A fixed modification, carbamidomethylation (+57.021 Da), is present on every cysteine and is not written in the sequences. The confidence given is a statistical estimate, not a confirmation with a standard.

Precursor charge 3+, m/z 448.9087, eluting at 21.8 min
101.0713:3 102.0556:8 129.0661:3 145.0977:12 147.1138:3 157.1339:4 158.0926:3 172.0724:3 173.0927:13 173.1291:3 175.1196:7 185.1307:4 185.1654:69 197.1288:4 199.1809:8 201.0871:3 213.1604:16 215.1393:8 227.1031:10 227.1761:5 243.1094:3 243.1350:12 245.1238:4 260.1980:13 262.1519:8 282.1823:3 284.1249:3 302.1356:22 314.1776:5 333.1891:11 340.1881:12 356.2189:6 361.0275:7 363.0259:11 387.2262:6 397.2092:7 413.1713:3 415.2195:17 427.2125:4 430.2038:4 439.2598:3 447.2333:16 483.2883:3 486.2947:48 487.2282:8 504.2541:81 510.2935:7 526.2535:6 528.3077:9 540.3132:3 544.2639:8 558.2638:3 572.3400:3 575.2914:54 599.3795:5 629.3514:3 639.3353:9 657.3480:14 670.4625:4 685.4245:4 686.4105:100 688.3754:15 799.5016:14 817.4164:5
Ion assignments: 101.0713 int AG-CO | 102.0556 imm. E | 129.0661 int AG | 145.0977 a2 | 157.1339 int LA-CO | 158.0926 y1-NH3 | 172.0724 int GN | 173.0927 b2 | 175.1196 y1 | 185.1307 int LA | 199.1809 int IL-CO | 201.0871 int AE | 215.1393 int EI-CO | 227.1761 int IL | 243.1094 int AGN | 243.1350 int EI | 245.1238 y2-NH3 | 262.1519 y2 | 284.1249 b3-H2O | 302.1356 b3 | 333.1891 y3 | 356.2189 int EIL | 387.2262 a4 | 397.2092 b4-H2O | 415.2195 b4 | 430.2038 y4-NH3 | 447.2333 y4 | 487.2282 y5-NH3 | 504.2541 y5 | 510.2935 b5-H2O | 528.3077 b5 | 558.2638 y6-NH3 | 575.2914 y6 | 629.3514 a6 | 639.3353 b6-H2O | 657.3480 b6 | 688.3754 y7 | 817.4164 y8
Peptide: TAEILELAGNASR (high)
Formula: C56H97N17O21 | Calculated monoisotopic mass: 1343.7045 Da | Mass error: -0.2 ppm | Share of listed intensity explained: 53% | Bond coverage: 11 of 12 | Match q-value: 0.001 | Protein match: Histone H2A type 1-A (H2AC1, Q96QV6) | Protein positions: 60-72 | Organism: Homo sapiens | Order taken from the database: T1-A2

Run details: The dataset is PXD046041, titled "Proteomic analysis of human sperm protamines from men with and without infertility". Organism of origin: Homo sapiens. The digest was prepared with trypsin. The spectra were recorded on Orbitrap Fusion Lumos.